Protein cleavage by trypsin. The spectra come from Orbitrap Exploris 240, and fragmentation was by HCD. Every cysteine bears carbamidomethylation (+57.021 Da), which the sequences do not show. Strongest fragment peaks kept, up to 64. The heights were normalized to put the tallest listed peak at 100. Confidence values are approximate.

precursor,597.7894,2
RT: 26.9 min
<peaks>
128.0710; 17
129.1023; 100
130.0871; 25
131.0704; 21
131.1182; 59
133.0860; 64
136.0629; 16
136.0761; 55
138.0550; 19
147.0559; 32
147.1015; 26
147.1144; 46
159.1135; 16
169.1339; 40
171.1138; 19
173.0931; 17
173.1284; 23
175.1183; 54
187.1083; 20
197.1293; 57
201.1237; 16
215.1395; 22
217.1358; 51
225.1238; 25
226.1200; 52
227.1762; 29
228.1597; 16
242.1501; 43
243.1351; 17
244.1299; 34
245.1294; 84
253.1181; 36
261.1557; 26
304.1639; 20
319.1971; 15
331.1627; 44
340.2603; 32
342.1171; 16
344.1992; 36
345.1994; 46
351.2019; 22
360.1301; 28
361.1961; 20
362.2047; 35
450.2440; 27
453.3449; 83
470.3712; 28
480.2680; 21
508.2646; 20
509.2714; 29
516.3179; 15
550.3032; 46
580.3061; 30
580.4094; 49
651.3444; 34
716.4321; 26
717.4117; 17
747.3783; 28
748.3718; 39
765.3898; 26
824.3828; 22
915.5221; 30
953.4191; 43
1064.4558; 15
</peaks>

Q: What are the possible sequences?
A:
#1 LQEDEAFTNK (prob. 99%)

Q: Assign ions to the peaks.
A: 129.1023 [y1-H2O], 130.0871 [y1-NH3], 147.1144 [y1], 225.1238 [b2-NH3], 242.1501 [b2], 244.1299 [y2-NH3], 261.1557 [y2], 344.1992 [y3-H2O], 362.2047 [y3], 509.2714 [y4], 580.3061 [y5], 824.3828 [y7], 953.4191 [y8], 1064.4558 [y9-NH3]

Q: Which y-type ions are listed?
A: y1, y2, y3, y4, y5, y7 and y8.